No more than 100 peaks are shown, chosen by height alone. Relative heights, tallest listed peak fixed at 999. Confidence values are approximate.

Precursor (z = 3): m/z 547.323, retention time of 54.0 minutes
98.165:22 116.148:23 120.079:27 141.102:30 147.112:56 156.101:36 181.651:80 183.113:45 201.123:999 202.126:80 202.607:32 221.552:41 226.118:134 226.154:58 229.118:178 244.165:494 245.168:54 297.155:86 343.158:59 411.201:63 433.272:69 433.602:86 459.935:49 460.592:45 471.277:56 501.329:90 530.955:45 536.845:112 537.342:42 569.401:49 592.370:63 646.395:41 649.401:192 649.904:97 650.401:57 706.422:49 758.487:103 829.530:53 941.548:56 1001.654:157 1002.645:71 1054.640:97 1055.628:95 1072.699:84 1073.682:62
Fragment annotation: 147.112 is y1; 244.165 is y2; 569.401 is y5; 1001.654 is y9; 501.329 is y9++; 536.845 is y10++; 649.401 is y12++; 433.272 is y12+++; 706.422 is y13++; 229.118 is b2; 343.158 is b3; 226.154 is y2-H2O; 201.123 is a2; 226.118 is internal-PQ; 297.155 is internal-PQA; 202.126 is a2 iso1; 245.168 is y2 iso1; 433.602 is y12+++ iso1; 537.342 is y10++ iso1; 649.904 is y12++ iso1; 650.401 is y12++ iso2
Peptide: DINPQAPVHVLVIPK
Probability correct: 99%
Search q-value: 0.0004
Stretches of unproven order: D1-I2, P4-Q5, P7-V10, L11-I13

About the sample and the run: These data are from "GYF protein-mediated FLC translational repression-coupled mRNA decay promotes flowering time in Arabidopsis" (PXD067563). The biological material was derived from Arabidopsis thaliana. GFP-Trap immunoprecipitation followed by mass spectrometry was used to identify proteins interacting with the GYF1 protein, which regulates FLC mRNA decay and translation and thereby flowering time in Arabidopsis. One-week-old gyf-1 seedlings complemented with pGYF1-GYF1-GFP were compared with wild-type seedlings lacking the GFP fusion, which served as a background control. Sample details: material: seedlings; time: 1 week old; genotype: wild type; treatment: GFP-Trap pull-down; extract: GFP-Trap immunoprecipitate, on-bead digest. Protein cleavage by trypsin. Instrument: Orbitrap Eclipse; fragmentation: HCD.